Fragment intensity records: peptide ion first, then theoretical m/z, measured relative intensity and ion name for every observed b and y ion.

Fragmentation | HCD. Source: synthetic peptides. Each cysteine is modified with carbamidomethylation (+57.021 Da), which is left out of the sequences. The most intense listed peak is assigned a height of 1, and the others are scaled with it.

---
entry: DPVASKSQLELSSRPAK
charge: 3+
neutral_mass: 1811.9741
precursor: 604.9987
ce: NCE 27
mz_values: [147.113, 213.087, 312.155, 315.203, 323.188, 379.730, 383.193, 407.209, 444.251, 463.751, 470.225, 500.793, 528.272, 558.336, 584.814, 598.320, 608.338, 628.330, 645.368, 672.386, 715.902, 749.897, 751.420, 758.452, 800.954, 813.410, 833.942, 849.481, 887.495, 926.494, 1000.579, 1055.537, 1215.669]
intensity_values: [0.05, 0.19, 0.23, 0.04, 0.02, 0.09, 0.12, 0.02, 0.04, 0.04, 0.04, 0.03, 0.08, 0.09, 0.03, 0.02, 0.09, 0.01, 0.29, 0.07, 0.38, 0.03, 1.00, 0.24, 0.36, 0.05, 0.03, 0.01, 0.13, 0.03, 0.03, 0.05, 0.01]
ann: ["y1", "b2", "b3", "y3", "y6 2+", "y7 2+", "b4", "b8 2+", "y8 2+", "b9 2+", "b5", "y9 2+", "b10 2+", "y5", "b11 2+", "b6", "y11 2+", "b12 2+", "y6", "y12 2+", "y13 2+", "b14 2+", "y14 2+", "y7", "y15 2+", "b8", "b16 2+", "y16 2+", "y8", "b9", "y9", "b10", "y11"]

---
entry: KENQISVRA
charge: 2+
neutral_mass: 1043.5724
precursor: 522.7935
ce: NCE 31
mz_values: [246.156, 258.145, 345.224, 372.188, 432.257, 478.270, 545.341, 613.330, 673.399, 700.362, 787.442, 799.431, 916.485]
intensity_values: [0.07, 0.07, 0.04, 0.06, 0.46, 0.07, 0.41, 0.06, 0.27, 0.01, 0.99, 0.04, 1.00]
ann: ["y2", "b2", "y3", "b3", "y4", "b8 2+", "y5", "b5", "y6", "b6", "y7", "b7", "y8"]

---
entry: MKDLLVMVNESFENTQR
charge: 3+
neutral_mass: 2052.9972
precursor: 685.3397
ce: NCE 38
mz_values: [175.119, 260.143, 303.178, 375.170, 404.225, 488.254, 518.268, 601.338, 647.311, 700.406, 704.354, 794.379, 831.447, 881.411, 930.515, 1010.454, 1044.558, 1124.497, 1223.565, 1354.606]
intensity_values: [0.32, 0.12, 0.13, 0.22, 0.19, 0.13, 0.65, 0.20, 0.76, 0.42, 0.03, 0.75, 0.25, 1.00, 0.07, 0.27, 0.02, 0.43, 0.08, 0.02]
ann: ["y1", "b2", "y2", "b3", "y3", "b4", "y4", "b5", "y5", "b6", "b12 2+", "y6", "b7", "y7", "b8", "y8", "b9", "y9", "y10", "y11"]

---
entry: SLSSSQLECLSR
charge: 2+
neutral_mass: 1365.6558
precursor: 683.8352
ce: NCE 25
mz_values: [175.119, 201.123, 262.151, 288.155, 375.187, 375.235, 453.229, 462.219, 496.745, 535.266, 540.261, 583.777, 590.278, 640.319, 664.308, 703.362, 777.392, 832.405, 905.451, 992.483, 1079.515, 1105.519, 1166.547, 1192.551]
intensity_values: [0.14, 0.95, 0.36, 0.37, 0.05, 0.16, 0.06, 0.04, 0.15, 0.58, 0.08, 0.61, 0.11, 0.08, 0.96, 0.11, 0.83, 0.06, 0.44, 0.52, 0.47, 0.03, 1.00, 0.02]
ann: ["y1", "b2", "y2", "b3", "b4", "y3", "y7 2+", "b5", "y8 2+", "y4", "y9 2+", "y10 2+", "b6", "y11 2+", "y5", "b7", "y6", "b8", "y7", "y8", "y9", "b10", "y10", "b11"]

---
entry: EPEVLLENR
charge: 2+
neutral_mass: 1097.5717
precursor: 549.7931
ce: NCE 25
mz_values: [175.119, 227.103, 289.162, 322.690, 356.145, 372.224, 418.204, 436.745, 455.214, 485.272, 531.289, 568.298, 644.373, 743.441, 872.484]
intensity_values: [0.03, 0.02, 0.22, 0.04, 0.02, 0.02, 0.59, 0.02, 0.02, 0.10, 1.00, 0.02, 0.91, 0.13, 0.10]
ann: ["y1", "b2", "y2", "y5 2+", "b3", "y6 2+", "y3", "y7 2+", "b4", "y8 2+", "y4", "b5", "y5", "y6", "y7"]

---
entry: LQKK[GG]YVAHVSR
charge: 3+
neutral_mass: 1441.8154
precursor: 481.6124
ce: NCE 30
mz_values: [175.119, 242.150, 249.643, 262.151, 285.161, 361.219, 388.227, 416.227, 498.278, 537.296, 541.809, 569.315, 591.343, 601.344, 665.373, 668.384, 831.447, 1073.585]
intensity_values: [0.08, 0.26, 0.26, 0.10, 0.10, 0.38, 0.04, 0.09, 0.35, 0.24, 0.04, 0.45, 0.06, 1.00, 0.11, 0.22, 0.21, 0.08]
ann: ["y1", "b2", "y4 2+", "y2", "y5 2+", "y3", "b5 2+", "y7 2+", "y4", "y8 2+", "b8 2+", "y5", "b9 2+", "y9 2+", "y10 2+", "y6", "y7", "y8"]

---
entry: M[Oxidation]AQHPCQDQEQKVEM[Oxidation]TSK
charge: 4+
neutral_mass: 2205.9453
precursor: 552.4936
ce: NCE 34
mz_values: [147.113, 219.080, 234.145, 335.193, 347.138, 419.721, 482.228, 484.197, 575.259, 611.271, 612.300, 620.945, 669.814, 687.311, 710.339, 733.843, 813.859, 838.434, 862.385]
intensity_values: [0.32, 0.09, 0.13, 0.13, 0.23, 0.17, 0.11, 0.09, 1.00, 0.42, 0.26, 0.13, 0.26, 0.13, 0.55, 0.21, 0.13, 0.23, 0.45]
ann: ["y1", "b2", "y2", "y3", "b3", "y7 2+", "y4", "b4", "y14 3+", "y5", "y10 2+", "y15 3+", "y11 2+", "y17 3+", "y6", "y12 2+", "y13 2+", "y7", "y14 2+"]

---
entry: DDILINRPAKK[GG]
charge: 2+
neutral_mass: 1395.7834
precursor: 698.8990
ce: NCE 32
mz_values: [231.061, 261.156, 344.145, 389.251, 414.246, 457.229, 460.288, 470.788, 527.330, 557.341, 570.313, 583.872, 641.385, 713.442, 827.485, 840.457, 937.510, 940.569, 1008.547, 1053.653, 1136.642, 1166.737]
intensity_values: [0.16, 0.34, 0.80, 0.12, 0.02, 0.28, 0.02, 0.14, 0.38, 0.21, 0.03, 0.33, 0.08, 0.16, 0.85, 0.15, 0.01, 1.00, 0.08, 0.64, 0.27, 0.04]
ann: ["b2", "y1", "b3", "y2", "y6 2+", "b4", "y3", "y7 2+", "y8 2+", "y4", "b5", "y9 2+", "y10 2+", "y5", "y6", "b7", "b8", "y7", "b9", "y8", "b10", "y9"]

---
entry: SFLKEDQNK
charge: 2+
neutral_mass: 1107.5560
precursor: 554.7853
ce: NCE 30
mz_values: [147.113, 235.108, 261.156, 303.168, 348.192, 381.193, 389.214, 437.735, 476.287, 504.241, 511.269, 605.329, 633.284, 720.356, 761.379, 848.415, 874.463, 962.458]
intensity_values: [0.24, 0.90, 0.21, 0.05, 0.14, 0.22, 0.18, 0.70, 0.04, 0.22, 0.24, 0.10, 0.74, 0.21, 1.00, 0.11, 0.82, 0.08]
ann: ["y1", "b2", "y2", "b5 2+", "b3", "y6 2+", "y3", "y7 2+", "b4", "y4", "y8 2+", "b5", "y5", "b6", "y6", "b7", "y7", "b8"]

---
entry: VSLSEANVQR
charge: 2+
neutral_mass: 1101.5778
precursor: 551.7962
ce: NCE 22
mz_values: [175.119, 187.108, 300.192, 303.178, 358.688, 387.224, 402.204, 402.246, 458.746, 502.262, 516.289, 587.326, 701.346, 716.369, 800.415, 803.401, 916.485, 928.473, 1003.517]
intensity_values: [0.18, 0.54, 0.12, 0.23, 0.02, 0.18, 0.05, 0.10, 1.00, 0.27, 0.34, 0.54, 0.02, 0.34, 0.03, 0.83, 0.30, 0.02, 0.18]
ann: ["y1", "b2", "b3", "y2", "y6 2+", "b4", "y7 2+", "y3", "y8 2+", "y9 2+", "y4", "y5", "b7", "y6", "b8", "y7", "y8", "b9", "y9"]

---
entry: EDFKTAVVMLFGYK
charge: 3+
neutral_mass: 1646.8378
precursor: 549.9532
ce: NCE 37
mz_values: [147.113, 245.077, 310.176, 367.198, 392.145, 514.266, 520.240, 621.288, 627.350, 692.325, 758.391, 791.393, 857.459, 890.462, 956.527, 1021.502, 1027.564, 1128.612]
intensity_values: [0.36, 0.10, 0.36, 0.73, 0.04, 1.00, 0.06, 0.06, 0.77, 0.17, 0.80, 0.21, 0.26, 0.08, 0.03, 0.02, 0.02, 0.02]
ann: ["y1", "b2", "y2", "y3", "b3", "y4", "b4", "b5", "y5", "b6", "y6", "b7", "y7", "b8", "y8", "b9", "y9", "y10"]